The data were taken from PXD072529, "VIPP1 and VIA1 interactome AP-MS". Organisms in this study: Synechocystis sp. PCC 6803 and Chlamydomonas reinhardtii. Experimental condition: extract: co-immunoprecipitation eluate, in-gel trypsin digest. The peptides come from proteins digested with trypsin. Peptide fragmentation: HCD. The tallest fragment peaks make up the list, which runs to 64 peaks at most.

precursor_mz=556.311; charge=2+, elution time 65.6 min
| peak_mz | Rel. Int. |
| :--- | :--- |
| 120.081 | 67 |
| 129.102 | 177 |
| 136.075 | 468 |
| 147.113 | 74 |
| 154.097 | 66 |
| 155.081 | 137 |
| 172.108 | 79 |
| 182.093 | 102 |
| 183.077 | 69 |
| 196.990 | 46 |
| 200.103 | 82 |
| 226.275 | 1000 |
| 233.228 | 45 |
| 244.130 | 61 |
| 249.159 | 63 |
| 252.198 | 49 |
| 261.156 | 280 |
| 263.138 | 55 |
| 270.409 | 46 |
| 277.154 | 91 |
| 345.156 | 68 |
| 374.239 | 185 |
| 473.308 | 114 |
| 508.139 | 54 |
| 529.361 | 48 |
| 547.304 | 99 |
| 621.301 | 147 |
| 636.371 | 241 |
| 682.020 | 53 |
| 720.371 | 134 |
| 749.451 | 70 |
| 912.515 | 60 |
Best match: QAYLYVINK, 99%
Modified residues: none
Formula: C53H82N12O14
Intensity explained: 63%
Cleavages seen: 7 of 8
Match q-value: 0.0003
Source protein: ATP synthase subunit b, chloroplastic (atpF, Q8HTL5)
Protein's organism: Chlamydomonas reinhardtii
Interpreted peaks: 147.113 -> y1+, 261.156 -> y2+, 374.239 -> y3+, 473.308 -> y4+, 636.371 -> y5+, 749.451 -> y6+, 912.515 -> y7+, 200.103 -> b2+, 129.102 -> y1-H2O+, 244.130 -> y2-NH3+, 182.093 -> b2-H2O+, 183.077 -> b2-NH3+, 345.156 -> b3-H2O+, 621.301 -> b5-H2O+, 720.371 -> b6-H2O+, 172.108 -> a2+, 547.304 -> precursor-H2O++, 249.159 -> internal YL-CO, 263.138 -> internal YV, 277.154 -> internal YL, 136.075 -> imm. Y